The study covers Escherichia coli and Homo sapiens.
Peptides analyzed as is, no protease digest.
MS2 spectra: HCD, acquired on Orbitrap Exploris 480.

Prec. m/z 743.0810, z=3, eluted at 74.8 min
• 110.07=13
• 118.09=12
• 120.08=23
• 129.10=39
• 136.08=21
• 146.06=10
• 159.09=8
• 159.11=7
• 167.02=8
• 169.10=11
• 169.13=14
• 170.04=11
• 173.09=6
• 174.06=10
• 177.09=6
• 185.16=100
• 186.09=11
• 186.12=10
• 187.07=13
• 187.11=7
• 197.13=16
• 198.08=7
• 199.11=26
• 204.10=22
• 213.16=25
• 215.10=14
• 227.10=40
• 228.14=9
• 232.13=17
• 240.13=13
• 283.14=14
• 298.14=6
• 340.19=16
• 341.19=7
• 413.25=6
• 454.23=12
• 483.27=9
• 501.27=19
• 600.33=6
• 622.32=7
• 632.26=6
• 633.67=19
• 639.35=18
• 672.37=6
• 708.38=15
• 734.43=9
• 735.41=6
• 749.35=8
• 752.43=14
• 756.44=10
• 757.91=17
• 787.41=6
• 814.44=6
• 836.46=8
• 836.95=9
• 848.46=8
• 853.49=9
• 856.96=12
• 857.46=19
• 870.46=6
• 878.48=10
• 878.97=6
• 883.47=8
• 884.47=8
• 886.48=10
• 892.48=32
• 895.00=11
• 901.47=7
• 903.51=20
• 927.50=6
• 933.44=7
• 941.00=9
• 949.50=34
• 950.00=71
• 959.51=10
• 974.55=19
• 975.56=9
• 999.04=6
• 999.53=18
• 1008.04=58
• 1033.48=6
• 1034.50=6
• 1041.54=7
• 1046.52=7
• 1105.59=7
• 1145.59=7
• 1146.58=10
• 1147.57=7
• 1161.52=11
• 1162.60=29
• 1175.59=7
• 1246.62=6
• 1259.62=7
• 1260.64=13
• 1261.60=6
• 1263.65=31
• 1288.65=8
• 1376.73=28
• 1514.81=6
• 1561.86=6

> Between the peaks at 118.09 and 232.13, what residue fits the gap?
Observed 114.04, residue mass 114.04, matched to asparagine (N).

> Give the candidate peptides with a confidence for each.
{"VIPELNGKLTGMAFRVPTANV": "near certain, 99%"}

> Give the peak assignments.
118.09 (y1) | 120.08 (F immonium) | 185.16 (a2) | 213.16 (b2) | 215.10 (y2-NH3) | 232.13 (y2) | 340.19 (internal IPE) | 413.25 (internal LNGK) | 454.23 (internal PELN) | 501.27 (y5) | 600.33 (y6) | 639.35 (internal PELNGK) | 756.44 (y7) | 886.48 (y8-NH3) | 895.00 (y17^2) | 903.51 (y8) | 959.51 (y18^2) | 974.55 (y9) | 999.04 (y19-H2O^2) | 999.53 (y19-NH3^2) | 1008.04 (y19^2) | 1105.59 (y10) | 1145.59 (y11-NH3) | 1162.60 (y11) | 1246.62 (y12-NH3) | 1263.65 (y12) | 1376.73 (y13) | 1561.86 (y15)

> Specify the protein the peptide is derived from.
Glyceraldehyde-3-phosphate dehydrogenase (GAPDH, P04406, Homo sapiens), residues 220 to 240.

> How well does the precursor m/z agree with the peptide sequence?
Computed m/z 743.0804, giving +0.8 ppm error.

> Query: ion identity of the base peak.
Peak m/z 185.16 -> a2: the first 2 residues (VI), charge 1+, minus CO.